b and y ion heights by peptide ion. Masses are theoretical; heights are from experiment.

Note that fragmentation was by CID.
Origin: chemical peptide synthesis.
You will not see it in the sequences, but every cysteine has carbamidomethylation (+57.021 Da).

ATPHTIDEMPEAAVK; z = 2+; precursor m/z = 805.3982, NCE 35
'246.18','0.4'[y2] '270.14','0.1'[b3] '317.22','1.1'[y3] '368.68','0.1'[b7^2] '373.20','0.1'[y7^2] '388.26','2.2'[y4] '407.20','1.5'[b4] '433.21','0.1'[b8^2] '495.23','0.2'[y9^2] '498.73','0.2'[b9^2]
'508.25','2.2'[b5] '517.30','0.5'[y5] '547.25','0.5'[b10^2] '614.35','8.5'[y6] '621.34','2.9'[b6] '647.29','1.5'[b12^2] '670.83','2.6'[y12^2] '682.81','1.3'[b13^2] '719.36','100.0'[y13^2] '732.35','2.4'[b14^2]
'736.36','3.9'[b7] '745.39','5.0'[y7] '769.88','2.0'[y14^2] '865.41','2.7'[b8] '874.43','8.7'[y8] '989.46','16.2'[y9] '996.45','5.3'[b9] '1093.50','0.1'[b10] '1102.54','8.6'[y10] '1203.59','12.0'[y11]
'1222.54','1.3'[b11] '1293.58','0.8'[b12] '1340.65','3.8'[y12] '1364.62','1.8'[b13] '1437.70','0.6'[y13] '1463.68','1.7'[b14]

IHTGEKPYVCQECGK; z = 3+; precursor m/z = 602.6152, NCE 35
'204.13','1.8'[y2] '205.11','2.1'[b4^2] '251.15','100.0'[b2] '311.14','0.3'[y5^2] '352.20','15.5'[b3] '364.16','12.2'[y3] '382.21','2.0'[b7^2] '391.15','4.8'[y6^2] '409.22','1.4'[b4] '440.69','2.8'[y7^2]
'463.74','3.2'[b8^2] '493.21','4.2'[y4] '513.27','8.6'[b9^2] '522.22','1.2'[y8^2] '538.26','4.9'[b5] '570.74','33.6'[y9^2] '621.27','6.4'[y5] '657.32','3.5'[b11^2] '666.36','4.4'[b6] '699.31','4.4'[y11^2]
'763.41','0.2'[b7] '781.30','29.0'[y6] '801.86','2.7'[b13^2] '846.88','3.6'[y14^2] '880.37','11.7'[y7] '926.47','1.1'[b8] '1025.54','2.1'[b9] '1043.43','1.7'[y8] '1140.48','16.4'[y9] '1185.57','0.2'[b10]
'1268.58','0.5'[y10] '1442.67','0.1'[b12]

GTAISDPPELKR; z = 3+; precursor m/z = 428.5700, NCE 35
'159.08','3.8'[b2] '175.12','0.1'[y1] '208.65','0.1'[y3^2] '230.11','1.1'[b3] '273.17','0.1'[y4^2] '303.21','0.1'[y2] '321.70','0.2'[y5^2] '343.20','6.6'[b4] '370.23','100.0'[y6^2] '427.74','0.1'[y7^2]
'471.26','22.3'[y8^2] '527.80','34.6'[y9^2] '545.26','9.1'[b6] '545.34','9.1'[y4] '555.30','0.2'[b11^2] '563.32','31.4'[y10^2] '613.84','0.5'[y11^2] '642.31','0.1'[b7] '642.39','0.1'[y5] '739.36','0.8'[b8]
'739.45','0.8'[y6] '941.51','0.1'[y8]

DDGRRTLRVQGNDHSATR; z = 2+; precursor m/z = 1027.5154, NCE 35
'434.24','0.5'[y4] '493.23','0.5'[y9^2] '535.30','1.0'[b9^2] '571.29','56.3'[y5] '627.84','0.5'[b11^2] '686.32','8.7'[y6] '727.88','0.7'[y13^2] '742.37','0.7'[b13^2] '805.93','1.3'[y14^2] '857.39','3.9'[y8]
'883.98','1.2'[y15^2] '889.94','1.5'[b16^2] '912.49','51.5'[y16^2] '940.46','39.3'[b17^2] '970.00','100.0'[y17^2] '970.52','100.0'[b8] '985.44','0.9'[y9] '1084.51','0.5'[y10] '1240.61','0.5'[y11] '1254.67','0.5'[b11]
'1353.70','0.5'[y12] '1368.71','6.0'[b12] '1483.74','17.7'[b13]

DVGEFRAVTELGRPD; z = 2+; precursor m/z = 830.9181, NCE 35
'231.10','0.1'[y2] '272.12','0.2'[b3] '387.20','0.5'[y3] '388.19','0.1'[b7^2] '394.20','0.1'[y7^2] '401.17','0.4'[b4] '444.22','1.5'[y4] '479.25','0.2'[y9^2] '488.25','0.1'[b9^2] '548.24','0.4'[b5]
'552.77','0.3'[b10^2] '557.30','9.4'[y5] '609.31','1.4'[b11^2] '630.84','22.9'[y11^2] '637.82','0.3'[b12^2] '686.35','1.7'[y6] '695.36','0.8'[y12^2] '704.34','3.0'[b6] '715.87','25.1'[b13^2] '723.87','2.1'[y13^2]
'764.40','9.6'[b14^2] '773.40','100.0'[y14^2] '775.37','3.2'[b7] '787.39','6.3'[y7] '874.44','1.5'[b8] '886.46','2.9'[y8] '957.50','6.7'[y9] '975.49','1.0'[b9] '1104.53','8.6'[b10] '1113.60','0.3'[y10]
'1217.62','1.9'[b11] '1260.67','0.1'[y11] '1274.64','1.5'[b12] '1389.71','0.1'[y12] '1430.74','0.6'[b13] '1446.73','0.1'[y13]

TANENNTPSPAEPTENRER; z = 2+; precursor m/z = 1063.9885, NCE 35
'304.16','1.2'[y2] '416.18','2.0'[b4] '460.26','3.9'[y3] '530.22','2.2'[b5] '551.27','0.7'[y9^2] '574.31','25.4'[y4] '599.79','7.4'[y10^2] '643.31','2.6'[y11^2] '644.26','3.1'[b6] '691.84','20.9'[y12^2]
'703.35','1.9'[y5] '742.36','13.6'[y13^2] '745.31','26.8'[b7] '799.38','7.7'[y14^2] '804.40','1.7'[y6] '842.36','9.2'[b8] '856.40','82.0'[y15^2] '901.45','100.0'[y7] '912.41','9.2'[b17^2] '920.92','7.7'[y16^2]
'929.40','3.1'[b9] '977.95','11.4'[y17^2] '1013.46','16.3'[y18^2] '1030.49','5.5'[y8] '1097.49','2.1'[b11] '1101.53','1.6'[y9] '1198.58','10.8'[y10] '1226.53','19.1'[b12] '1285.61','1.9'[y11] '1323.58','11.0'[b13]
'1382.67','14.4'[y12] '1424.63','1.6'[b14] '1483.71','2.9'[y13] '1553.67','3.7'[b15] '1597.76','0.5'[y14] '1667.71','0.8'[b16] '1711.80','0.2'[y15] '1823.82','2.0'[b17] '1952.86','14.4'[b18] '1954.88','3.0'[y17]